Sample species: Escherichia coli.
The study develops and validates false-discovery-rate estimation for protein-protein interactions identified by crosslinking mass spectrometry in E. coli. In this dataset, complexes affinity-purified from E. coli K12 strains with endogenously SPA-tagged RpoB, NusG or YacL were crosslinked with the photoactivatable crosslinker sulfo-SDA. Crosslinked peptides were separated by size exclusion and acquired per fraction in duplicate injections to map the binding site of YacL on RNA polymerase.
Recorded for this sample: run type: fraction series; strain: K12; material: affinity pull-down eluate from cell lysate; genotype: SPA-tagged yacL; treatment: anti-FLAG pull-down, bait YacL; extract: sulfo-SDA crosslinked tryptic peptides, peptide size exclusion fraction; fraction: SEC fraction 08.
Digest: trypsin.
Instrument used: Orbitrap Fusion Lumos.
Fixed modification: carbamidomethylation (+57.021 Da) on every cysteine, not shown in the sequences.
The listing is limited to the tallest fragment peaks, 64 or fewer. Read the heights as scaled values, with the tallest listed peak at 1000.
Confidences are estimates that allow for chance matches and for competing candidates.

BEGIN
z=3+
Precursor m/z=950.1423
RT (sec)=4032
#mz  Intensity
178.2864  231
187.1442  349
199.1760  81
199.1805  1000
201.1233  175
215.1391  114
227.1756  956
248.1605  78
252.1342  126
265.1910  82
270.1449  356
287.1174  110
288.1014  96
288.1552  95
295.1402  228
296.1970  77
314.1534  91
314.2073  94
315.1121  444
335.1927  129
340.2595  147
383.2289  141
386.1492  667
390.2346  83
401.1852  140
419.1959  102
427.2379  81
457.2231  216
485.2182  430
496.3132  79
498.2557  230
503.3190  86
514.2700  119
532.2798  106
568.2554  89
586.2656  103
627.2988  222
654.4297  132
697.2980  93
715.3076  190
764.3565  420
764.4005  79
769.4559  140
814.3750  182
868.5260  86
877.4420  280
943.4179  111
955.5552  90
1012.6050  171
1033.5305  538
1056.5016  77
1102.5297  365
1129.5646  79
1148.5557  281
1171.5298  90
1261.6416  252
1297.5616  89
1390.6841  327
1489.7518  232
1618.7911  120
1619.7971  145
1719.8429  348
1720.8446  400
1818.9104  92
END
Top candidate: ILLSSMPGCAVTEVEIDGVLHEYSTK
How sure: firm, 99%
Modifications: only the fixed ones
Chemical formula: C124H202N30O42S2
Theoretical neutral mass: 2847.4034 Da
Share of listed intensity explained: 70%
Bond coverage: 17 of 25
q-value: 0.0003
From protein: DNA-directed RNA polymerase subunit alpha (rpoA, P0A7Z6)
Protein positions: 46-71
Species: Escherichia coli
Observed mass: 2847.405 Da
Order not shown by the fragments: S4-M6, P7-A10, G18-V19, T25-K26
Peaks accounted for: 199.1805 is a2; 227.1756 is b2; 386.1492 is int PGCA; 1033.5305 is y9; 315.1121 is int PGC; 485.2182 is int PGCAV; 764.3565 is y6; 1720.8446 is y15 M+1; 1102.5297 is y20++; 270.1449 is int LSS-H2O; 1719.8429 is y15; 1390.6841 is y12; 1148.5557 is y10; 877.4420 is y7; 1261.6416 is y11; 1489.7518 is y13; 498.2557 is y4; 627.2988 is y5; 201.1233 is int LS; 340.2595 is b3; 1619.7971 is y14 M+1; 335.1927 is y3; 1618.7911 is y14; 586.2656 is int PGCAVT; 419.1959 is int LSSM; 288.1552 is int LSS; 314.2073 is int LLS; 1818.9104 is y16; 314.1534 is y5++; 496.3132 is b5-H2O; 1129.5646 is b11; 248.1605 is y2; 296.1970 is int LLS-H2O